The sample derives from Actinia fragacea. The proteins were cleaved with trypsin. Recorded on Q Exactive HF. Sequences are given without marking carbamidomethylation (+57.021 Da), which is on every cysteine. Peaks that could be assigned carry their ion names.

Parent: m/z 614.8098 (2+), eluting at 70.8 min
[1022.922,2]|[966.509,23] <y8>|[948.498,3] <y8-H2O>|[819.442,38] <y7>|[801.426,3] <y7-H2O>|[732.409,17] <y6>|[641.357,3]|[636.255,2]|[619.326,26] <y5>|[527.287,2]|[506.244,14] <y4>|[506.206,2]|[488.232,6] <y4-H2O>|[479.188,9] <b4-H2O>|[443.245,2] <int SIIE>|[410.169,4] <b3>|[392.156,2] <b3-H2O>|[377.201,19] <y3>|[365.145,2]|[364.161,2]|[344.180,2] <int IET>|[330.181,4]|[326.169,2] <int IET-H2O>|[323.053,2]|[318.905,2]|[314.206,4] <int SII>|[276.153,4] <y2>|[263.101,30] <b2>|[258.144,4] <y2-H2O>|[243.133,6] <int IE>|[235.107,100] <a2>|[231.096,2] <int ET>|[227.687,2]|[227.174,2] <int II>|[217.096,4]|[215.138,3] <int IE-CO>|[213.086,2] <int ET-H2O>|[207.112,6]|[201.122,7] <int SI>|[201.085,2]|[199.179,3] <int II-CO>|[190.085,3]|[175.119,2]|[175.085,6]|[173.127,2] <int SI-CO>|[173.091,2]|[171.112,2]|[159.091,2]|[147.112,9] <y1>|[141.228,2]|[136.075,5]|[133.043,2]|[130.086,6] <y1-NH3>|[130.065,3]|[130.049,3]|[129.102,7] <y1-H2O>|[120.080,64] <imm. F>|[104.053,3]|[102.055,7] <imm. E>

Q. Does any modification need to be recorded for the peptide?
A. Modifications to report: none.

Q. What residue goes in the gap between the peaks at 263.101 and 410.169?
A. Observed 147.068, residue mass 147.068, matched to phenylalanine (F).

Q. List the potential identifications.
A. DFFSIIETEK (99%)

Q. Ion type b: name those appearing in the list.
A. b2 and b3.

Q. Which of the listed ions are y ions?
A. y1, y2, y3, y4, y5, y6, y7 and y8.

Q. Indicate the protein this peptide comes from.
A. Dynein intermediate chain 3, ciliary-like (LOC116288714, A0A6P8HFM6, Actinia tenebrosa), residues 547 to 556.

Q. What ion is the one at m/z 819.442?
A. m/z: 819.442 | Ion: y7 | Description: the last 7 residues (SIIETEK), charge 1+